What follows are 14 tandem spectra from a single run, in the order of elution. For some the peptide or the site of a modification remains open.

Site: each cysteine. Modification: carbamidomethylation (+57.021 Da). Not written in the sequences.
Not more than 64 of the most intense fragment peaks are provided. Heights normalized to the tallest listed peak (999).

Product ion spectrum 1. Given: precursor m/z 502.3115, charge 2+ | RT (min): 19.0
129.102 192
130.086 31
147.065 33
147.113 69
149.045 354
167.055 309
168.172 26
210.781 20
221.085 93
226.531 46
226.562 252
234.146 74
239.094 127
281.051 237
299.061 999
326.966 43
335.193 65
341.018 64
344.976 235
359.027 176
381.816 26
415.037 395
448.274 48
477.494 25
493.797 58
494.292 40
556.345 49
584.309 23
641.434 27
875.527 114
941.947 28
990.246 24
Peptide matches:
1. KGGTLVITSK (confidence 90%)
Mods: none | Error: +1.1 ppm | Source protein: DUF4350 domain-containing protein (SAMN02745226_00470, A0A1M7S4X4) | Protein's organism: Fervidobacterium gondwanense | Observed mass: 1002.608 Da
Labelled peaks: 129.102: y1-18 | 875.527: y9 | 234.146: y2 | 147.113: y1 | 335.193: y3 | 493.797: p-17^2+ | 556.345: b6 | 448.274: y4 | 130.086: y1-17

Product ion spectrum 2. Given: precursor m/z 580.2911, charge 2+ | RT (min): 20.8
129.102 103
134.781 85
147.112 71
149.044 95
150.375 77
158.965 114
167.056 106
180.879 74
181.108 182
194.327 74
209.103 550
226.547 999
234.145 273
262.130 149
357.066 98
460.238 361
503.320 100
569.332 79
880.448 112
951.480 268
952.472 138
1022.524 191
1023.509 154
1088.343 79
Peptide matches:
1. HAASVFSPESK (confidence 99%)
Mods: none | Error: +0.6 ppm | Source protein: Aldose 1-epimerase (SAMN02745226_01249, A0A1M7SUL8) | Protein's organism: Fervidobacterium gondwanense | Observed mass: 1158.568 Da
Labelled peaks: 209.103: b2 | 460.238: y4 | 234.145: y2 | 951.480: y9 | 1022.524: y10 | 181.108: a2 | 262.130: b3-18 | 880.448: y8 | 129.102: y1-18 | 147.112: y1

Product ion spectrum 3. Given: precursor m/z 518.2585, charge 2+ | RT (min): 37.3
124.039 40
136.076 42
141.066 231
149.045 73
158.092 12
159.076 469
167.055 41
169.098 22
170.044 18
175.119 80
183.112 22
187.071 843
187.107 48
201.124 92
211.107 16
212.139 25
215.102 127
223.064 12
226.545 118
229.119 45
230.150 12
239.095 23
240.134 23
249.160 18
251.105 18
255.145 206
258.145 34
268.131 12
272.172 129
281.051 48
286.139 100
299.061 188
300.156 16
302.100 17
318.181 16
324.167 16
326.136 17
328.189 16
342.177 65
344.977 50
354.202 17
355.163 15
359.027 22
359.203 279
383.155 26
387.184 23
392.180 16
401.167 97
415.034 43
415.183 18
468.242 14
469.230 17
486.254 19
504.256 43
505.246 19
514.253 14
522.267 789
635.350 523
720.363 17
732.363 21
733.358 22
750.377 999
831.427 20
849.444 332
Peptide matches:
1. GEVDIYSPR (confidence 99%)
Mods: none | Error: -0.8 ppm | Source protein: Peptide/nickel transport system substrate-binding protein (SAMN02745226_00411, A0A1M7S0N2) | Protein's organism: Fervidobacterium gondwanense | Observed mass: 1034.502 Da
Labelled peaks: 750.377: y6 | 187.071: b2 | 522.267: y4 | 635.350: y5 | 159.076: a2 | 849.444: y7 | 359.203: y3 | 255.145: y2-17 | 272.172: y2 | 215.102: int(VD) | 286.139: b3 | 401.167: b4 | 201.124: int(EV-28) | 175.119: y1 | 342.177: y3-17 | 187.107: int(VD-28) | 229.119: int(EV) | 504.256: y4-18 | 136.076: immonium Y | 258.145: a3 | 383.155: b4-18 | 732.363: y6-18 | 486.254: a5 | 211.107: int(EV-18) | 318.181: y5^2+ | 392.180: int(DIY) | 328.189: int(VDI) | 514.253: b5 | 268.131: b3-18 | 158.092: y1-17

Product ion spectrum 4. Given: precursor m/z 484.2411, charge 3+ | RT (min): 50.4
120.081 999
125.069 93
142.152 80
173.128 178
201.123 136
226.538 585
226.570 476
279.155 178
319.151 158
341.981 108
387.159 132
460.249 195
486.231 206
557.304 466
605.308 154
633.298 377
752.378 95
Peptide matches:
1. RDDVFFNPGVER (confidence 90%)
Mods: none | Error: +1.0 ppm | Source protein: Cellobiose phosphorylase (SAMN02745226_00450, A0A1M7S434) | Protein's organism: Fervidobacterium gondwanense | Observed mass: 1449.701 Da
Labelled peaks: 120.081: immonium F | 557.304: y5 | 633.298: b5 | 486.231: b4 | 460.249: y4 | 279.155: y5^2+ | 387.159: b3

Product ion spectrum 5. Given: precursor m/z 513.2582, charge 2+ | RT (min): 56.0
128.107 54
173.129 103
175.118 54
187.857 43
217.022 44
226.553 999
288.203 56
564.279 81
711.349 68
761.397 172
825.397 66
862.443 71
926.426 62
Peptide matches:
1. VTNFM(+15.99)ELR (confidence 99%)
Mods: oxidation on M5 | Error: +0.7 ppm | Source protein: Outer membrane protein beta-barrel domain-containing protein (SAMN02745226_00742, A0A1M7SCI7) | Protein's organism: Fervidobacterium gondwanense | Observed mass: 1024.502 Da
Labelled peaks: 761.397: y6-64 | 173.129: a2 | 564.279: y4 | 862.443: y7-64 | 711.349: y5 | 825.397: y6 | 926.426: y7 | 288.203: y2 | 175.118: y1

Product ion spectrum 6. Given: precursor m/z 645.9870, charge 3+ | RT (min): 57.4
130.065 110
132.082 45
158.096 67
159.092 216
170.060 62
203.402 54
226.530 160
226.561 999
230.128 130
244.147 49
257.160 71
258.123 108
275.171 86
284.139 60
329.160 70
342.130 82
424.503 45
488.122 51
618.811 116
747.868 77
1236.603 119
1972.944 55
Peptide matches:
1. WAALSGNPEDIYKTDQK (confidence 90%)
Mods: none | Error: +0.9 ppm | Source protein: Urocanate hydratase (hutU, A0A1M7T6I4) | Protein's organism: Fervidobacterium gondwanense | Observed mass: 1934.939 Da
Labelled peaks: 159.092: immonium W | 230.128: a2 | 1236.603: y10 | 618.811: y10^2+ | 258.123: b2 | 275.171: y2 | 342.130: int(PED) | 747.868: y13^2+ | 257.160: y2-18 | 329.160: b3

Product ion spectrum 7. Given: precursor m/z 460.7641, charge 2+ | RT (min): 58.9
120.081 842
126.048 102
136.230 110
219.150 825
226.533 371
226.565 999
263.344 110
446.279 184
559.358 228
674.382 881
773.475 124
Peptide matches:
1. FVDLSLAR (confidence 90%)
Mods: none | Error: +1.0 ppm | Source protein: Oligoendopeptidase, pepF/M3 family (SAMN02745226_01250, A0A1M7SUY4) | Protein's organism: Fervidobacterium gondwanense | Observed mass: 919.514 Da
Labelled peaks: 674.382: y6 | 120.081: immonium F | 219.150: a2 | 559.358: y5 | 446.279: y4

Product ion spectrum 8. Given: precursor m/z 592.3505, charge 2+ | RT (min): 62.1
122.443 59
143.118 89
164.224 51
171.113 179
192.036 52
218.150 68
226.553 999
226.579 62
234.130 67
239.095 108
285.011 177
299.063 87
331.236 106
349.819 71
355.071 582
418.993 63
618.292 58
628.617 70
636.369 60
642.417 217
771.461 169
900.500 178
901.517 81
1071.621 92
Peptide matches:
1. LGLEEPTIIAK (confidence 99%)
Mods: none | Error: +0.4 ppm | Source protein: D-ornithine 4,5-aminomutase E subunit (SAMN02745226_00309, A0A1M7RXY4) | Protein's organism: Fervidobacterium gondwanense | Observed mass: 1182.686 Da
Labelled peaks: 642.417: y6 | 171.113: b2 | 900.500: y8 | 771.461: y7 | 331.236: y3 | 143.118: a2 | 218.150: y2

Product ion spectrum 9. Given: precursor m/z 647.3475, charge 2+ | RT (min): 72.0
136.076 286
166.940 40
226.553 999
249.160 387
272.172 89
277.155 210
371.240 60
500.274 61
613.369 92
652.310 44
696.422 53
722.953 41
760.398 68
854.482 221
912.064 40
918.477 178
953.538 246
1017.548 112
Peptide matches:
1. YLVGTM(+15.99)IEVPR (confidence 99%)
Mods: oxidation on M6 | Error: +0.5 ppm | Source protein: Pyruvate, phosphate dikinase (SAMN02745226_00613, A0A1M7S7Q3) | Protein's organism: Fervidobacterium gondwanense | Observed mass: 1292.680 Da
Labelled peaks: 249.160: a2 | 136.076: immonium Y | 953.538: y9-64 | 277.155: b2 | 918.477: y8 | 1017.548: y9 | 613.369: y5 | 272.172: y2 | 760.398: y6 | 500.274: y4 | 371.240: y3

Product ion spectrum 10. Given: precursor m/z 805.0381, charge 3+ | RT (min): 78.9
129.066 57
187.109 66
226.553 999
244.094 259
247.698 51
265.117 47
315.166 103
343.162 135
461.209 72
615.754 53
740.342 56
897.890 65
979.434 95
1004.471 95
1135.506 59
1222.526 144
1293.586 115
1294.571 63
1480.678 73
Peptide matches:
1. GADVIYTDVWASMGEEDKAAER (confidence 90%)
Mods: none | Error: +0.9 ppm | Source protein: Ornithine carbamoyltransferase (SAMN02745226_01553, A0A1M7T590) | Protein's organism: Fervidobacterium gondwanense | Observed mass: 2412.092 Da
Labelled peaks: 244.094: b3 | 1222.526: y11 | 343.162: b4 | 1293.586: y12 | 315.166: a4 | 979.434: y17^2+ | 1004.471: y9 | 897.890: y16^2+ | 1135.506: y10 | 129.066: b2 | 740.342: y13^2+ | 265.117: int(YT)

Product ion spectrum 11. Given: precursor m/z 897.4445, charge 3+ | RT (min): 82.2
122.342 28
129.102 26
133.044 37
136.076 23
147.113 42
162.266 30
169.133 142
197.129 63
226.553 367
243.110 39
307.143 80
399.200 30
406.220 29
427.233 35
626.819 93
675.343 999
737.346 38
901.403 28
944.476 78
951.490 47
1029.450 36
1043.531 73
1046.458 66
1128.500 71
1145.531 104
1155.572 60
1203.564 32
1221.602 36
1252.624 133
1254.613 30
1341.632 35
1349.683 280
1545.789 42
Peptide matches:
1. GANLAEM(+15.99)TNAGVPVPPGFTITTEVCK (confidence 90%)
Mods: oxidation on M7 | Error: +0.9 ppm | Source protein: Pyruvate, phosphate dikinase (SAMN02745226_00613, A0A1M7S7Q3) | Protein's organism: Fervidobacterium gondwanense | Observed mass: 2689.312 Da
Labelled peaks: 675.343: y12^2+ | 1349.683: y12 | 169.133: int(VP-28) | 1252.624: y11 | 1145.531: b12 | 626.819: y11^2+ | 307.143: y2 | 1128.500: b12-17 | 1046.458: b11 | 197.129: int(VP) | 1155.572: y10 | 951.490: y8 | 147.113: y1 | 1545.789: y14 | 243.110: b3 | 737.346: y6 | 133.044: immonium C(cam) | 1029.450: b11-17 | 427.233: b5 | 1341.632: b14 | 399.200: int(PPGF) | 129.102: y1-18

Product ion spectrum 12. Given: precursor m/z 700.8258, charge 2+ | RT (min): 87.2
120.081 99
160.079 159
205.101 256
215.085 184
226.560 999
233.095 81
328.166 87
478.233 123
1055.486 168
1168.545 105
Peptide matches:
1. MTLDTFVDAMEK (confidence 90%)
Mods: none | Error: +0.5 ppm | Source protein: Probable glycine dehydrogenase (decarboxylating) subunit 2 (gcvPB, A0A1M7SHY2) | Protein's organism: Fervidobacterium gondwanense | Observed mass: 1399.637 Da
Labelled peaks: 205.101: a2 | 215.085: b2-18 | 1055.486: y9 | 478.233: y4 | 1168.545: y10 | 120.081: immonium F | 328.166: b3-18 | 233.095: b2

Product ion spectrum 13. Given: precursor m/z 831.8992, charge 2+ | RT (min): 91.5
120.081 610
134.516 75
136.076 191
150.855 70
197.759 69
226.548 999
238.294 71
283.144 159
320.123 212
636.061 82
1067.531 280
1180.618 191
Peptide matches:
1. GDFYLTDDEFSIIK (confidence 60%)
2. something else (confidence 40%)
Observed mass: 1661.784 Da
Labelled peaks: 120.081: immonium F | 1067.531: y9 | 320.123: b3 | 136.076: immonium Y | 1180.618: y10

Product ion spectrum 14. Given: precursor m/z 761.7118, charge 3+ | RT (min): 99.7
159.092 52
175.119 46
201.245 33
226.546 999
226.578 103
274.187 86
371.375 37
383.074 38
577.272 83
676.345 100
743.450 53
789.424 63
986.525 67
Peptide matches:
1. VSALMGFESVVNEMIVGMDVR (confidence 90%)
Mods: none | Error: +1.2 ppm | Source protein: Dipeptide epimerase (SAMN02745226_00301, A0A1M7RXP0) | Protein's organism: Fervidobacterium gondwanense | Observed mass: 2282.114 Da
Labelled peaks: 676.345: y6 | 274.187: y2 | 577.272: y5 | 789.424: y7 | 175.119: y1

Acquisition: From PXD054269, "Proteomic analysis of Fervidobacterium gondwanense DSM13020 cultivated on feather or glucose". The sample derives from Fervidobacterium gondwanense DSM 13020. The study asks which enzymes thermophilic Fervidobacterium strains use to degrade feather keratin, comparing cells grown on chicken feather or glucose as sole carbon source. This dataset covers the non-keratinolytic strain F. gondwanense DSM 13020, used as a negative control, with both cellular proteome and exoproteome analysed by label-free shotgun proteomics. Sample conditions: strain: DSM 13020; genome: CP126501. Proteolytic enzyme: trypsin. The experiment used Orbitrap Exploris 480 as its mass spectrometer.